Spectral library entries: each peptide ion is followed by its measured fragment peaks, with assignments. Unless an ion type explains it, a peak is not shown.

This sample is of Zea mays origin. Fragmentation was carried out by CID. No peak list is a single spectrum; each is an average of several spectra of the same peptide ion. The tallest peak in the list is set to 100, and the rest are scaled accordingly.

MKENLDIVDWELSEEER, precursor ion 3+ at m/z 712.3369
433.194 ... 8 [y3],
562.238 ... 23 [y4],
616.308 ... 9 [b5],
622.790 ... 12 [b10++],
631.260 ... 9 [y5-H2O],
649.269 ... 92 [y5],
687.315 ... 18 [b11++],
731.328 ... 23 [b6],
744.345 ... 10 [y6-H2O],
762.351 ... 100 [y6],
844.413 ... 38 [b7],
873.386 ... 9 [y7-H2O],
891.393 ... 48 [y7],
943.483 ... 21 [b8],
1058.503 ... 33 [b9],
1077.469 ... 13 [y8],
1192.493 ... 14 [y9],
1373.624 ... 6 [b11]
Probability correct: 0.99

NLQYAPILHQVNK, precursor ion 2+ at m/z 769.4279
228.129 ... 12 [b2],
244.125 ... 10 [y2-NH3],
339.156 ... 11 [b3-NH3],
356.185 ... 23 [b3],
476.245 ... 8 [internal LQYA],
488.281 ... 15 [y4],
519.248 ... 38 [b4],
573.253 ... 18 [b5-NH3],
590.283 ... 42 [b5],
625.328 ... 29 [y5],
655.854 ... 33 [y11++],
712.400 ... 10 [y12++],
712.898 ... 14 [y12++ isotope],
738.416 ... 14 [y6],
760.899 ... 30 [p-NH3++],
931.521 ... 9 [y8-NH3],
948.549 ... 100 [y8],
1019.586 ... 49 [y9],
1182.645 ... 27 [y10],
1183.655 ... 28 [y10 isotope],
1310.709 ... 11 [y11]
Probability correct: 0.99